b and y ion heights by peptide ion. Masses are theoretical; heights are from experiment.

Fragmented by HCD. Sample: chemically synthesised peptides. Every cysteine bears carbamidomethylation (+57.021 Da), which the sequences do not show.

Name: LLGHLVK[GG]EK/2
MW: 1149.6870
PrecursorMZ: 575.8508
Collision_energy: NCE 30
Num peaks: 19
147.113 120 y1
227.175 150 b2
276.155 90 y2
284.197 40 b3
421.256 210 b4
434.256 539 y6^2
462.767 999 y7^2
502.798 20 b8^2
518.293 330 y3
519.309 589 y8^2
534.340 170 b5
617.362 470 y4
633.408 120 b6
730.446 549 y5
867.505 110 y6
875.546 60 b7
924.526 599 y7
1004.589 80 b8
1037.610 60 y8

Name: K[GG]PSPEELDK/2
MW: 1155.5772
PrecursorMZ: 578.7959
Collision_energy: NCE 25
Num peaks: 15
147.113 220 y1
262.140 210 y2
340.198 629 b2
375.224 170 y3
427.230 300 b3
457.727 50 y8^2
504.266 140 y4
505.743 30 b8^2
653.325 150 b5
730.362 420 y6
782.368 170 b6
817.394 859 y7
895.452 240 b7
914.447 999 y8
1010.479 400 b8

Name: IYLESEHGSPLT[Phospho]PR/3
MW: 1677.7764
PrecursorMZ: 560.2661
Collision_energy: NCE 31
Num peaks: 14
175.119 90 y1
227.096 40 y3^2
272.172 999 y2
277.155 270 b2
472.721 80 y8^2
519.281 40 b4
580.758 110 y10^2
645.280 50 y11^2
663.323 110 y5
701.822 280 y12^2
750.355 40 y6
783.353 210 y13^2
807.376 120 y7
944.435 50 y8

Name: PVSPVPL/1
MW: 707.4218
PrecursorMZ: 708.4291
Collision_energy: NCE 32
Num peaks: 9
197.128 170 b2
229.155 999 y2
284.160 659 b3
328.223 30 y3
381.213 170 b4
425.276 90 y4
480.282 420 b5
512.308 80 y5
577.334 20 b6